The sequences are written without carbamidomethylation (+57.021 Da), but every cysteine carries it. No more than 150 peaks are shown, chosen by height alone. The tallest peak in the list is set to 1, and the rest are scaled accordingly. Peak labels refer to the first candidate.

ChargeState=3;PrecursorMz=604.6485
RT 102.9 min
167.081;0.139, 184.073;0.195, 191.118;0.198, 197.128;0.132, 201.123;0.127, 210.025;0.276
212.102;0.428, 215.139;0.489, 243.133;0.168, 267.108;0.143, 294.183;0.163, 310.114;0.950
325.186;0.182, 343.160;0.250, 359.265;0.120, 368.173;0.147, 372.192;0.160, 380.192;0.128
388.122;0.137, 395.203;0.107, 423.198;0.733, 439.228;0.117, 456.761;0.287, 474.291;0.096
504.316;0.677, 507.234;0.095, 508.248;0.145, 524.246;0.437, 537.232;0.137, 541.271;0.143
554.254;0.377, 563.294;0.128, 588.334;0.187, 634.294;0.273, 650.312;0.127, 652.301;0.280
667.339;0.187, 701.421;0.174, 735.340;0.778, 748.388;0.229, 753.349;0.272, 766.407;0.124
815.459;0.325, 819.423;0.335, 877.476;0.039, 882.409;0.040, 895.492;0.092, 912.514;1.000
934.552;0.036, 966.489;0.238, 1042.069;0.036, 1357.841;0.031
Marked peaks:
359.265,y3 +LVK
474.291,y4 +D
588.334,y5 +N
701.421,y6 +I
815.459,y7 +N
912.514,y8 +P
456.761,y8^2
310.114,b2 +[+43.0058]-EH
423.198,b3 +I
212.102,b3^2
524.246,b4 +T
652.301,b5 +Q
753.349,b6 +T
895.492,y8-17
634.294,b5-18
735.340,b6-18
368.173,b6-18^2
882.409,b7-18
395.203,a3
197.128,int IT-18
215.139,int IT
325.186,int PNI
343.160,int IND
439.228,int PNIN
554.254,int PNIND
667.339,int PNINDL
Leading candidate: [+43.0058]-EHITQTFPNINDLVK
ID confidence: probable
Next best: none in contention
Mods: carbamylation on the N-terminus | Molecular formula: C80H126N22O26 | Precursor error: +1.3 ppm | Matched intensity: 66% | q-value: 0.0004 | Observed mass: 1810.924 Da | Stretches of unproven order: E1-H2, L13-K15

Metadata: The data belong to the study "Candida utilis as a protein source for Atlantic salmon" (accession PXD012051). The sample is from Salmo salar. Protease used: trypsin. MS instrument: Q Exactive.